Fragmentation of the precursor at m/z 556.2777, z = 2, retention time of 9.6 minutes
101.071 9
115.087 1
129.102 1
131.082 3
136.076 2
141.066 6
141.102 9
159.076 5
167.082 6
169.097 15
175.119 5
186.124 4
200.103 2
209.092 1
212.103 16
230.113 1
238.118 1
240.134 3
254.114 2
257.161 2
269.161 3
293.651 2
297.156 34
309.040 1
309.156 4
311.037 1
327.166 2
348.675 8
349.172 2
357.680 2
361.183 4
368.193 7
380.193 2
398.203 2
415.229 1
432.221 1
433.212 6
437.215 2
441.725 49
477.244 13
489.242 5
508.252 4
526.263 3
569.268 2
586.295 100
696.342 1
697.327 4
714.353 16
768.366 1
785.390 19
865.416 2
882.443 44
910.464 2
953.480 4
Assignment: ASAPAQPGAGER [very high, 99%]
Calculated monoisotopic mass: 1110.5418 Da
Intensity explained: 93%
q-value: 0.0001
Measured neutral mass: 1110.541 Da
Residues whose order the peaks leave open: A1-S2, G10-E11
Identified fragments: 101.071: Imm-Q; 131.082: a2; 141.066: b2-H2O; 141.102: int(AP-CO); 159.076: b2; 169.097: int(AP); 175.119: y1; 200.103: int(AQ); 212.103: b3-H2O; 230.113: b3; 240.134: int(APA); 293.651: y6++; 297.156: int(PAQ); 309.156: b4-H2O; 327.166: b4; 348.675: y7-H2O++; 357.680: y7++; 361.183: y3; 368.193: int(APAQ); 380.193: b5-H2O; 398.203: b5; 432.221: y4; 433.212: y9-NH3++; 441.725: y9++; 477.244: y10++; 489.242: y5; 508.252: b6-H2O; 526.263: b6; 569.268: y6-NH3; 586.295: y6; 696.342: y7-H2O; 697.327: y7-NH3; 714.353: y7; 768.366: y8-NH3; 785.390: y8; 865.416: y9-NH3; 882.443: y9; 953.480: y10

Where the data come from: Digest: trypsin. The fragmentation method was HCD, and the measurements were made on Orbitrap Exploris 480.